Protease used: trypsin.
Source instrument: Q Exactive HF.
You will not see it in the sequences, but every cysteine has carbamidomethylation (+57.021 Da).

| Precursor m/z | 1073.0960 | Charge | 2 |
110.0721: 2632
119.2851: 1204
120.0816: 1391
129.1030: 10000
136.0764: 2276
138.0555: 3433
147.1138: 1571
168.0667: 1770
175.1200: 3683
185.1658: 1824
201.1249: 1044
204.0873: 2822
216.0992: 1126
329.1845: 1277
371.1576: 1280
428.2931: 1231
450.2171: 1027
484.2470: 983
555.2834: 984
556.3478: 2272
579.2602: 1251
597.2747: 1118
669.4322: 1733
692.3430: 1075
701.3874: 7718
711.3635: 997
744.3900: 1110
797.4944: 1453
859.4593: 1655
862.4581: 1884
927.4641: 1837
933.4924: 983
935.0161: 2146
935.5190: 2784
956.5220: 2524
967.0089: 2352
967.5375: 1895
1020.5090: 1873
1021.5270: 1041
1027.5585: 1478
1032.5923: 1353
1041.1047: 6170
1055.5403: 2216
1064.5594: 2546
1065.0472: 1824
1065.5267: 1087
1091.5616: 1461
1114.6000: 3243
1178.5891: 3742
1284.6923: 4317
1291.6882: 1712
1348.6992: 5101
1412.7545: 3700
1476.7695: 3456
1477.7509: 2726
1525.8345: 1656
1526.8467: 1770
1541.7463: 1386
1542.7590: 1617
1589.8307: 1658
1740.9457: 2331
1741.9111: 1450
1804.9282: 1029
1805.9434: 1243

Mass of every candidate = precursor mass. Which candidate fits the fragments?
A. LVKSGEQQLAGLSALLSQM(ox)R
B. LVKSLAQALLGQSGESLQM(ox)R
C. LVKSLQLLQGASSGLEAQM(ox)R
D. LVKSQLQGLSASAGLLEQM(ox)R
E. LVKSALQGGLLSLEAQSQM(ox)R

The answer is LVKSQLQGLSASAGLLEQM(ox)R, option D.

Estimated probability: 99%
Annotated peaks:
| m/z | ion |
|---|---|
| 175.1200 | y1 |
| 450.2171 | y3 |
| 579.2602 | y4 |
| 692.3430 | y5 |
| 862.4581 | y7 |
| 933.4924 | y8 |
| 1020.5090 | y9 |
| 1091.5616 | y10 |
| 1178.5891 | y11 |
| 1291.6882 | y12 |
| 1348.6992 | y13 |
| 1476.7695 | y14 |
| 1589.8307 | y15 |
| 859.4593 | y16(2+) |
| 1804.9282 | y17 |
| 967.0089 | y18(2+) |
| 428.2931 | b4 |
| 556.3478 | b5 |
| 669.4322 | b6 |
| 797.4944 | b7 |
| 956.5220 | y9-64 |
| 1027.5585 | y10-64 |
| 1114.6000 | y11-64 |
| 1284.6923 | y13-64 |
| 1412.7545 | y14-64 |
| 1740.9457 | y17-64 |
| 935.0161 | y18-64(2+) |
| 185.1658 | a2 |
| 1064.5594 | parent-17(2+) |
| 216.0992 | int SAG |
| 329.1845 | int SQL |
| 935.5190 | y18-64(2+) 13C |
| 1805.9434 | y17 13C |